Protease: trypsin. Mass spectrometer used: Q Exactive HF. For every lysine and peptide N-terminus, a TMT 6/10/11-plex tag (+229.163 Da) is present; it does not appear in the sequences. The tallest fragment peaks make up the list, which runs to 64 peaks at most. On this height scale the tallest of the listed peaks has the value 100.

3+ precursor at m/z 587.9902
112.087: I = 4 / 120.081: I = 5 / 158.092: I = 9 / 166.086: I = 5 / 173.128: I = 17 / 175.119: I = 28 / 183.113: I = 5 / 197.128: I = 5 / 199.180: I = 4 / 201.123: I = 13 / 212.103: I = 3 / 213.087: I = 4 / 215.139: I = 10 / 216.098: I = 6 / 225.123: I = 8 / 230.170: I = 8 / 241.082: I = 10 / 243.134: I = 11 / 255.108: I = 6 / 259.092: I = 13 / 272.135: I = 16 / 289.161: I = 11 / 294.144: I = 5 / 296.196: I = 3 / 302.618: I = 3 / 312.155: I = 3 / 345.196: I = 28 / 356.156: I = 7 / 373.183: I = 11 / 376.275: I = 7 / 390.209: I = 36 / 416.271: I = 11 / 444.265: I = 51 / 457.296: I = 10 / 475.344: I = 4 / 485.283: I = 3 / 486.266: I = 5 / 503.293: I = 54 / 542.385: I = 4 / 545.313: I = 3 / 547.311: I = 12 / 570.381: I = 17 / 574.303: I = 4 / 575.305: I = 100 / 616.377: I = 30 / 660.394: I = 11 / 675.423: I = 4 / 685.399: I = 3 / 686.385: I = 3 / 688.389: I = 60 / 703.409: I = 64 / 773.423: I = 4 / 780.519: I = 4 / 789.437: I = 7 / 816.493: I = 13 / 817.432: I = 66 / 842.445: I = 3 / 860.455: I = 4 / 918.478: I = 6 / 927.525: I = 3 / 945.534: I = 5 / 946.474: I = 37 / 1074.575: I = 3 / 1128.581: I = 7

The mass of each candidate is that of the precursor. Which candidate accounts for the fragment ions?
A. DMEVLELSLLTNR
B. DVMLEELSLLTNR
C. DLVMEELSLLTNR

Best fit: B
Per candidate, the matched b and y ions number 11 for A, 15 for B and 13 for C.

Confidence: 0.99
Identified fragments: 112.087 [immonium R-NH3]; 158.092 [y(1)-NH3]; 173.128 [internal-LS-CO]; 175.119 [y(1)]; 183.113 [internal-LS-H2O]; 197.128 [internal-LT-H2O]; 201.123 [internal-LS]; 215.139 [internal-LT]; 216.098 [internal-TN]; 225.123 [internal-LE-H2O]; 230.170 [tag ion]; 241.082 [internal-EE-H2O]; 243.134 [internal-LE]; 259.092 [internal-EE]; 272.135 [y(2)-NH3]; 289.161 [y(2)]; 345.196 [b(1)]; 373.183 [y(3)-NH3]; 390.209 [y(3)]; 416.271 [a(2)]; 444.265 [b(2)]; 485.283 [y(4)-H2O]; 486.266 [y(4)-NH3]; 503.293 [y(4)]; 547.311 [a(3)]; 575.305 [b(3)]; 616.377 [y(5)]; 660.394 [a(4)]; 685.399 [y(6)-H2O]; 686.385 [y(6)-NH3]; 688.389 [b(4)]; 703.409 [y(6)]; 789.437 [a(5)]; 816.493 [y(7)]; 817.432 [b(5)]; 918.478 [a(6)]; 927.525 [y(8)-H2O]; 945.534 [y(8)]; 946.474 [b(6)]; 1074.575 [y(9)]; 1128.581 [b(8)-H2O]
Another precursor seems to contribute: SLDLDSIIAEVK (3+, m/z 587.68): 376.275 [y(1)]; 475.344 [y(2)]; 545.313 [b(3)]; 675.423 [y(4)]; 773.423 [b(5)]; 860.455 [b(6)]